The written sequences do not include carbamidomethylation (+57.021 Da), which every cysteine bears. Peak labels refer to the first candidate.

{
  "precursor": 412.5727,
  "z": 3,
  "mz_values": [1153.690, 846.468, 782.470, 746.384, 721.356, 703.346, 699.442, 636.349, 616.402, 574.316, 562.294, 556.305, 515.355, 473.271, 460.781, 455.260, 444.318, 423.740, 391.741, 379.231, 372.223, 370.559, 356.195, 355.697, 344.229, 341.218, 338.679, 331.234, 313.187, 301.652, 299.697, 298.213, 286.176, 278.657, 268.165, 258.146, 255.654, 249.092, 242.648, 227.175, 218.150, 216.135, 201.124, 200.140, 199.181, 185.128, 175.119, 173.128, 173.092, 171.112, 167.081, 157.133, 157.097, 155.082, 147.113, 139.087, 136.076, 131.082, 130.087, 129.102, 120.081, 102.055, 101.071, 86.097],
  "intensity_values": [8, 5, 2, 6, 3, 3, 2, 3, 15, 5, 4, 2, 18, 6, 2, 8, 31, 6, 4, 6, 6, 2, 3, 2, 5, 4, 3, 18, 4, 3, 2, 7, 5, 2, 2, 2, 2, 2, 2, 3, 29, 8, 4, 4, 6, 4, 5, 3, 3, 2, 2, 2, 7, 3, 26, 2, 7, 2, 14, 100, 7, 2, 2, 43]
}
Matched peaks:
147.11	y1 +K
218.15	y2 +A
331.23	y3 +L
444.32	y4 +L
515.36	y5 +A
616.40	y6 +T
216.14	b2 +SK
372.22	b4 +GV
473.27	b5 +T
721.36	b7 +M[+15.9949]T
129.10	y1-H2O
130.09	y1-NH3
200.14	y2-H2O
201.12	y2-NH3
299.70	y6-H2O++
699.44	y7-CH4SO
846.47	y8-H2O
423.74	y8-H2O++
455.26	b5-H2O
556.31	b6-CH4SO
301.65	b6-H2O++
703.35	b7-H2O
344.23	a4
155.08	internal-TA-H2O
157.10	internal-GV
157.13	internal-AL-CO
173.09	internal-TA
185.13	internal-AL
199.18	internal-LL-CO
227.18	internal-LL
249.09	internal-TM[+15.9949]
258.15	internal-GVT
268.17	internal-TAL-H2O
286.18	internal-TAL
298.21	internal-ALL
86.10	imm. L/I
Top candidate: SKGVTM[+15.9949]TALLAK
Reliability: 99%
Chemical formula: C53H98N14O17S
Calculated mass: 1234.6955 Da
Precursor error: +0.6 ppm
Cleavages seen: 9 of 11
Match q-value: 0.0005
Order not shown by the fragments: S1-K2, G3-V4

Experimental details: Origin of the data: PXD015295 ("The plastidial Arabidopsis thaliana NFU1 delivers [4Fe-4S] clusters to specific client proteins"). Organism of origin: Arabidopsis thaliana. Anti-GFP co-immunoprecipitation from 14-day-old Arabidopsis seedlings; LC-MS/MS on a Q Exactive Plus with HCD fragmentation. Conditions of this sample: material: seedlings; time: 14 days; extract: anti-GFP co-immunoprecipitate. Proteins were proteolysed with trypsin. The software merged each recognised isotope cluster into one peak at charge 1.